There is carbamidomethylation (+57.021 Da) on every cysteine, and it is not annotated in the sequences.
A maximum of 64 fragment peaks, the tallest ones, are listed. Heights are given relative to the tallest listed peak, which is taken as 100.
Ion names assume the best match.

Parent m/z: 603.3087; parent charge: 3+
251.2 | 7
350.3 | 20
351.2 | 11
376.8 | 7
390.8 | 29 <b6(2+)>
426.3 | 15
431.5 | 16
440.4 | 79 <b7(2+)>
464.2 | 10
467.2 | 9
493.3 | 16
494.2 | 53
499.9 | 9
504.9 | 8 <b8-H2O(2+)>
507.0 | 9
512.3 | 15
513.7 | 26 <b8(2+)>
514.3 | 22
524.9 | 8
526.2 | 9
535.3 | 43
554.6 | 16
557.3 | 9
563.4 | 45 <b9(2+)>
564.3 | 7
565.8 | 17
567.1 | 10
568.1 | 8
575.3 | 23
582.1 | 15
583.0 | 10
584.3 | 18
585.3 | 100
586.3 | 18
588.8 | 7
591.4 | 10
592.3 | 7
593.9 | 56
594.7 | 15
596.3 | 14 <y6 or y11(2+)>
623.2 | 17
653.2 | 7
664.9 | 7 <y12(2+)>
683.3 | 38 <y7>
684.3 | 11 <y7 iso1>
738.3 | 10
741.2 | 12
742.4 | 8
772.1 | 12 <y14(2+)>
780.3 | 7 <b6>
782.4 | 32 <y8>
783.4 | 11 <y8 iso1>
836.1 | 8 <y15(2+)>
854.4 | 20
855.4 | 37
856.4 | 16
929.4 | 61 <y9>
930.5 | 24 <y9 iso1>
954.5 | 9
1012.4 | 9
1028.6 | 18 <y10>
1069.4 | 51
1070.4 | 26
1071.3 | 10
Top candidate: HKVDHYVFVSSAGAYK
Match probability: 99%
PTMs: none; Share of listed intensity explained: 33%; Cleavages seen: 7 of 15; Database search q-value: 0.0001; Observed mass: 1806.904 Da; Order not shown by the fragments: V3-D4, H5-Y6, S10-K16

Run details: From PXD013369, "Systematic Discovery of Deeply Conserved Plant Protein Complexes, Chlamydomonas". The biological source of the sample is Chlamydomonas reinhardtii. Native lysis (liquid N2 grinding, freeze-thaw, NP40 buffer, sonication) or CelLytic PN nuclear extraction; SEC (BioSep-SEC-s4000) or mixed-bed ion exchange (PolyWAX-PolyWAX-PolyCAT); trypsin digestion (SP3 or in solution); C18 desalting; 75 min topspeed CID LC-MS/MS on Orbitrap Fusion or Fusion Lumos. Experimental condition: run type: fraction series; material: whole cells; fraction: 50. Digestion protease: trypsin. Fragmentation = CID. Expect fragment mass errors of up to 0.5 m/z.